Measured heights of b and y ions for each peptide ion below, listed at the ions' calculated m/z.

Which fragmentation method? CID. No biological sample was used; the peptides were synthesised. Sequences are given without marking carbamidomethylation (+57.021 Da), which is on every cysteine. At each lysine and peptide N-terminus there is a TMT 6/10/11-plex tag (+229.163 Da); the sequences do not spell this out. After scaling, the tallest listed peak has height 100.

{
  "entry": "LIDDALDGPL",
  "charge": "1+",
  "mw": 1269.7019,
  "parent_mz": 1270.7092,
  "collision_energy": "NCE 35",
  "MZ": [456.338,571.365,686.392,757.429,870.513,928.462,985.540,1042.562,1139.615],
  "int": [3.0,12.0,23.0,11.0,13.0,1.0,100.0,20.0,10.0],
  "label": ["b2","b3","b4","b5","b6","y9","b7","b8","b9"]
}

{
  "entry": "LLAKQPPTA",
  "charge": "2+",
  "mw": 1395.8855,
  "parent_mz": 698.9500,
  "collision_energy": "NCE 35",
  "MZ": [288.155,343.254,385.208,442.820,456.338,506.850,513.267,527.375,555.376,603.902,654.426,870.525,884.633,941.562,1012.692,1054.646],
  "int": [10.0,15.0,58.0,15.0,14.0,100.0,1.0,11.0,19.0,2.0,36.0,11.0,22.0,15.0,93.0,16.0],
  "label": ["y3","b1","y4","b4²⁺","b2","b5²⁺","y5","b3","b6²⁺","b7²⁺","b8²⁺","y6","b4","y7","b5","y8"]
}

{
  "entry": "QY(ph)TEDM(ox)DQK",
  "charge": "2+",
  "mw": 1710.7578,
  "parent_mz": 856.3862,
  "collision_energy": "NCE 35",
  "MZ": [358.229,376.276,504.334,505.737,601.258,619.361,702.306,766.397,831.349,881.424,946.376,1010.466,1093.411,1111.514,1208.438,1336.497,1354.544],
  "int": [6.0,11.0,100.0,17.0,8.0,6.0,31.0,46.0,16.0,7.0,76.0,3.0,5.0,9.0,72.0,10.0,6.0],
  "label": ["b1","y1","y2","y6²⁺","b2","y3","b3","y4","b4","y5","b5","y6","b6","y7","b7","b8","y8"]
}

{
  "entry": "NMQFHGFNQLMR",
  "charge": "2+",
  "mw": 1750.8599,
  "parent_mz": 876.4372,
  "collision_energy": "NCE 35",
  "MZ": [306.159,344.213,419.243,472.734,475.254,501.751,546.268,547.302,575.285,603.312,661.345,667.319,704.834,723.861,750.381,789.381,808.413,865.435,887.440,944.461,1002.494,1091.529,1149.562,1205.572,1277.621,1333.631,1408.661,1446.715,1577.755],
  "int": [4.0,39.0,5.0,8.0,30.0,2.0,6.0,9.0,12.0,100.0,20.0,74.0,7.0,36.0,68.0,30.0,13.0,65.0,29.0,13.0,78.0,14.0,50.0,9.0,31.0,6.0,21.0,4.0,17.0],
  "label": ["y2","b1","y3","b6²⁺","b2","y8²⁺","b7²⁺","y4","y9²⁺","b3","y5","b9²⁺","y11²⁺","b10²⁺","b4","b11²⁺","y6","y7","b5","b6","y8","b7","y9","b8","y10","b9","y11","b10","b11"]
}

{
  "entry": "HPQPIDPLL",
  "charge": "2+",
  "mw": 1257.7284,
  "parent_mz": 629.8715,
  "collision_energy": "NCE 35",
  "MZ": [245.186,342.239,367.229,401.742,457.266,459.256,507.782,564.324,592.340,667.403,802.477,892.514,917.504],
  "int": [3.0,41.0,21.0,5.0,16.0,37.0,18.0,77.0,50.0,33.0,32.0,17.0,100.0],
  "label": ["y2","y3","b1","b5²⁺","y4","b6²⁺","b7²⁺","b8²⁺","b3","y6","b5","y8","b6"]
}

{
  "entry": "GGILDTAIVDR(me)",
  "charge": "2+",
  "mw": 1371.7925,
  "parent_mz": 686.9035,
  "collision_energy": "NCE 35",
  "MZ": [287.192,304.162,344.213,344.703,402.217,403.230,457.297,458.759,515.301,516.314,543.811,570.381,587.351,688.399,786.456,803.426,857.493,916.510,970.577,1029.594,1069.646,1086.615,1184.672],
  "int": [8.0,2.0,17.0,2.0,2.0,3.0,42.0,1.0,4.0,5.0,12.0,40.0,15.0,4.0,14.0,18.0,48.0,29.0,36.0,8.0,25.0,9.0,100.0],
  "label": ["b1","y2","b2","y6²⁺","y7²⁺","y3","b3","y8²⁺","y9²⁺","y4","y10²⁺","b4","y5","y6","b6","y7","b7","y8","b8","y9","b9","y10","b10"]
}